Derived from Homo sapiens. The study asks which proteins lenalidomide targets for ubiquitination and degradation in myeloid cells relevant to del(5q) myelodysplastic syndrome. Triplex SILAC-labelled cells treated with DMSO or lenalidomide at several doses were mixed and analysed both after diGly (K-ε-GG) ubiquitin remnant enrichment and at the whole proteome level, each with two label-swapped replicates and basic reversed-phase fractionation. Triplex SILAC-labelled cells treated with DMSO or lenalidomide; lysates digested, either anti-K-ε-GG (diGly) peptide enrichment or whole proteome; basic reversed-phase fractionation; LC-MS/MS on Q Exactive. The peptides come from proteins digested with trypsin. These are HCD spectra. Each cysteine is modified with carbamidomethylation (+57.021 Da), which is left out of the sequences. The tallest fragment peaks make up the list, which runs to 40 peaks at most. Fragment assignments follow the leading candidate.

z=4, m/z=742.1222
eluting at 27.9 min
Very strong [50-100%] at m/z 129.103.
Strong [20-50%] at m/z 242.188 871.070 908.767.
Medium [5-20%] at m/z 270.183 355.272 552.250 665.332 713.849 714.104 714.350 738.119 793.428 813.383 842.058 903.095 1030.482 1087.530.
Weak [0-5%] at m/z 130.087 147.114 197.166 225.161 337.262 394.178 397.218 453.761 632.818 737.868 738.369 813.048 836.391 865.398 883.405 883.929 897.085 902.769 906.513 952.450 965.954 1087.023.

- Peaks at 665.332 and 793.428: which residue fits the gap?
  The gap equals 128.096 and corresponds to lysine (K), which has a residue mass of 128.095.

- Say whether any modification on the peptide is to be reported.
  No, none.

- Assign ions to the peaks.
  y1-18 = 129.103 | y24^3 = 908.767 | b2 = 242.188 | y23^3 = 871.070 | y25^4 iso2 = 714.350 | y25^4 iso1 = 714.104 | y6 = 665.332 | y5 = 552.250 | b3 = 355.272 | y22^3 = 842.058 | y7 = 793.428 | y25^4 = 713.849 | y21^3 iso1 = 813.383 | b19^2 iso1 = 1087.530 | parent-17^4 iso1 = 738.119 | b18^2 = 1030.482 | parent-17^4 iso2 = 738.369 | parent-17^4 = 737.868 | b3-18 = 337.262 | y8^2 = 453.761 | y21^3 = 813.048 | y1 = 147.114 | y11^2 = 632.818 | b19^2 = 1087.023 | b2-17 = 225.161 | y7^2 = 397.218 | y8 = 906.513 | y3 = 394.178 | b17^2 = 965.954 | y1-17 = 130.087

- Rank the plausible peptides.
    LKLSSGNEENKKEEDNDEIKIGTSCK - near certain, 99%